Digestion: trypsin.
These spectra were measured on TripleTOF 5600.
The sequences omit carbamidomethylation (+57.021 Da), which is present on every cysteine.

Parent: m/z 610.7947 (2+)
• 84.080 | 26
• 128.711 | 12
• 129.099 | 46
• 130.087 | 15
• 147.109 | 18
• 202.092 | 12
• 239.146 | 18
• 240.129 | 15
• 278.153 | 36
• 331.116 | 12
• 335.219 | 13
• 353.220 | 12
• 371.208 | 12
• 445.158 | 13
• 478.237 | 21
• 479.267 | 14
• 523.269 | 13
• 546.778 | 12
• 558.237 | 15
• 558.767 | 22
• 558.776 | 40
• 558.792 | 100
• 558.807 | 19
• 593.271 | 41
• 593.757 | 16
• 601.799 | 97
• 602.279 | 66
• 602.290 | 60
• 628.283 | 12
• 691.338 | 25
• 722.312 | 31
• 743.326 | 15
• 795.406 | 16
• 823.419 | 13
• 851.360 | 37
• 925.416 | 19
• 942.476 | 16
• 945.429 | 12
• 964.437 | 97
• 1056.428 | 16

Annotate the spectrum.
  278.15 y2
  478.24 y4
  593.27 y5
  722.31 y6
  851.36 y7
  964.44 y8
  546.78 y9 2+
  130.09 y1-NH3
  239.15 b2-H2O
  353.22 b3-NH3
  925.42 b8-H2O
  601.80 precursor-H2O 2+
  602.28 precursor-NH3 2+

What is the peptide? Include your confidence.
1) QKLEEDAEMK [99%]